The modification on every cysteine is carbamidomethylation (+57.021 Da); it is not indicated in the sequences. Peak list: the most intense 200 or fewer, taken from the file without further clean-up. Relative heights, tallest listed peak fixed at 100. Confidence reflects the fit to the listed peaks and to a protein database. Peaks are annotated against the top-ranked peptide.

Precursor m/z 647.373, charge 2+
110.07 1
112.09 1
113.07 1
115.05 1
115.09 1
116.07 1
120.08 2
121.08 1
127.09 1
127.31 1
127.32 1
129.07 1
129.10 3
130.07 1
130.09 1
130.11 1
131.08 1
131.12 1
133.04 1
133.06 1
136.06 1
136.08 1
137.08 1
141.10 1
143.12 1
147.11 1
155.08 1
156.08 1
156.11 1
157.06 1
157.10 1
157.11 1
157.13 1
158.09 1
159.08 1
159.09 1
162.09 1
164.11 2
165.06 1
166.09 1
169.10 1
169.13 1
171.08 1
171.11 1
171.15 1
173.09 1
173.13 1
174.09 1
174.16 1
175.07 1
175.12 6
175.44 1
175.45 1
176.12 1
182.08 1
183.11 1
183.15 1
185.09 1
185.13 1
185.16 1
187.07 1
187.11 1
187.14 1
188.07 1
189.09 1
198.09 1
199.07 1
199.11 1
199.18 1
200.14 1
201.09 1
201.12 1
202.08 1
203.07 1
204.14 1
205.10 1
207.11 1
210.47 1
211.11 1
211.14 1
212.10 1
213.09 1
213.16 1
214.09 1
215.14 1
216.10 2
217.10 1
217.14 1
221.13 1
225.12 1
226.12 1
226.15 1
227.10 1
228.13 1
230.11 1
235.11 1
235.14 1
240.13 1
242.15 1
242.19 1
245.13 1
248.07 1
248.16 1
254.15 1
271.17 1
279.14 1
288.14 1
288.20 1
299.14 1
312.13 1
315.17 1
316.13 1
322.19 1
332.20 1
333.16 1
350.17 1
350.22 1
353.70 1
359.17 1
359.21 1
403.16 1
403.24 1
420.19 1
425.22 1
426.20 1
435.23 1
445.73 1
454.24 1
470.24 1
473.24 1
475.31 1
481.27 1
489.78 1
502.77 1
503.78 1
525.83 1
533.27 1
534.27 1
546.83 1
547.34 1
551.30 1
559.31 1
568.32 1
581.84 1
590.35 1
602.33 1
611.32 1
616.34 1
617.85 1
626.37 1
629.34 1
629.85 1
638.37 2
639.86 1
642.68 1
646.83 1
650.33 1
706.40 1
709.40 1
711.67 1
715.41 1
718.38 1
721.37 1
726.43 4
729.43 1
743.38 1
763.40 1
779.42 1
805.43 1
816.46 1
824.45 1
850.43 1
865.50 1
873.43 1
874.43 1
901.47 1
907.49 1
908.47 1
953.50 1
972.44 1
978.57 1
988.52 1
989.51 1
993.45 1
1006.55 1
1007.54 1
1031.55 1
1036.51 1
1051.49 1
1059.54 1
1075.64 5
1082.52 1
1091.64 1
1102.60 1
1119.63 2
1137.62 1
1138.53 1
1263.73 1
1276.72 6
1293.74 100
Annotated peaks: 175.12 y(1) +R, 288.20 y(2) +I, 726.43 y(6), 546.83 y(9)++ +PLR, 590.35 y(10)++ +S, 202.08 b(2) +NS, 299.14 b(3) +P, 568.32 b(5) +LR, 779.42 b(7) +PN, 907.49 b(8) +Q, 454.24 b(8)++, 1006.55 b(9) +V, 503.78 b(9)++, 1119.63 b(10) +I, 157.11 y(1)-H2O, 158.09 y(1)-NH3, 271.17 y(2)-NH3, 709.40 y(6)-NH3, 865.50 y(7)-NH3, 978.57 y(8)-NH3, 1075.64 y(9)-NH3, 581.84 y(10)-NH3++, 551.30 b(5)-NH3, 445.73 b(8)-NH3++, 988.52 b(9)-H2O, 989.51 b(9)-NH3, 1102.60 b(10)-NH3, 174.09 a(2), 1091.64 a(10), 638.37 prec-H2O++, 1293.74 prec, 112.09 Imm-R-NH3, 176.12 y(1) isotope
Likeliest peptide: NSPLRPNQVIR, probability 0.85
Mods: none; Formula: C55H96N20O16; Monoisotopic mass: 1292.7313 Da; Matched intensity: 66%; Backbone bonds with an ion: 8 of 10; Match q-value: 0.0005

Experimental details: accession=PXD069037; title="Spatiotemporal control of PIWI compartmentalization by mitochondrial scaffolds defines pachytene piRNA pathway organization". Origin (species): Mus musculus. Protein digestion was performed with trypsin. The instrument used was Q Exactive. Peaks come from MaxQuant's processed lists, in which most multiply charged fragments are given as 1+.